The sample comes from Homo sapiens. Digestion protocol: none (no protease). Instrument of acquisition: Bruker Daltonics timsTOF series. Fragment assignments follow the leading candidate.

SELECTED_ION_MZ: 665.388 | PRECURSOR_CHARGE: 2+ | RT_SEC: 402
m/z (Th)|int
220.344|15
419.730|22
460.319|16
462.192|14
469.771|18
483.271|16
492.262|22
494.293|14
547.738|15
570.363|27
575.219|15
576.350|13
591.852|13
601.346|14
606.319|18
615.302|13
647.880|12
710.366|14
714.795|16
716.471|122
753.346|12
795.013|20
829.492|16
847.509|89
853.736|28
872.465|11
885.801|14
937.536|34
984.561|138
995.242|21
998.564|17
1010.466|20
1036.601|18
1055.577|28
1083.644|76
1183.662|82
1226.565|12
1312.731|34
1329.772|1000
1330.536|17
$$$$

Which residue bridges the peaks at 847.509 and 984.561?
The residue mass of histidine (H) is 137.059, which matches the gap of 137.052.

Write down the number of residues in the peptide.
Number of residues: 11.

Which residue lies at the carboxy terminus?
It is lysine (K).

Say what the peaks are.
460.319  y4
716.471  y6
847.509  y7
984.561  y8
1083.644  y9
591.852  y10^2+
483.271  b4
998.564  b8
1055.577  b9
1183.662  b10
1329.772  parent

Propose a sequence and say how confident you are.
FVVHMKQKGKK
Probability: 0.99

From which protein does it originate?
Protein S100-A10 (S100A10, P60903), residues 87 to 97.